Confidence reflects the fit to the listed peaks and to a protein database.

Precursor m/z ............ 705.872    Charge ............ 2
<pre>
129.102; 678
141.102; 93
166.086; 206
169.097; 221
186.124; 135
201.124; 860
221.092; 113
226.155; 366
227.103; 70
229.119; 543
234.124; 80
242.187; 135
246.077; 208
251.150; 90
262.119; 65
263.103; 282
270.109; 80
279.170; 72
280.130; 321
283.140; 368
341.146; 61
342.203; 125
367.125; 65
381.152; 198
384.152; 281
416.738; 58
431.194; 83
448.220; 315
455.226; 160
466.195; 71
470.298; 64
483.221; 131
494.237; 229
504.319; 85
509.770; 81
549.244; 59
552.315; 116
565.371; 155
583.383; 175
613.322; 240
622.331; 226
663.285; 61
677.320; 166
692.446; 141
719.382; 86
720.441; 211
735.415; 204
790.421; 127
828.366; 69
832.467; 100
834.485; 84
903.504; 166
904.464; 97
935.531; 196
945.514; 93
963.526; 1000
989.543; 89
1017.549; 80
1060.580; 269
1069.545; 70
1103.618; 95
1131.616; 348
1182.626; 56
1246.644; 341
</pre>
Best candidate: DLIKLHGGEPANF (confidence 0.50) / DIIKLHGGEPANF (confidence 0.50)
Leucine and isoleucine cannot be told apart here.
Labelled peaks (top candidate):
mz,ion
166.09,y1
280.13,y2
448.22,y4
828.37,y8
1069.55,y10
1182.63,y11
229.12,b2
342.20,b3
470.30,b4
583.38,b5
720.44,b6
834.49,b8
963.53,b9
1060.58,b10
1131.62,b11
262.12,y2-H2O
263.10,y2-NH3
431.19,y4-NH3
565.37,b5-H2O
945.51,b9-H2O
201.12,a2
692.45,a6
935.53,a9
1103.62,a11
141.10,int PA-CO
169.10,int PA
227.10,int EP
242.19,int IK
251.15,int LH
283.14,int PAN
341.15,int GGEP
381.15,int HGGE

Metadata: Sample source (organism): Caenorhabditis elegans. Recorded for this sample: strain: syp-4::ha(ie29); gfp::cosa-1(meIs8); genotype: HA-tagged SYP-4, GFP-tagged COSA-1; material: meiotic nuclei from germline; time: young adult (48 hours after L1); medium: peptone-enriched nematode growth medium with E. coli OP50; treatment: bait: anti-HA antibody (SYP-4::HA); extract: anti-HA immunoprecipitation, in-gel digestion. Proteins were proteolysed with chymotrypsin.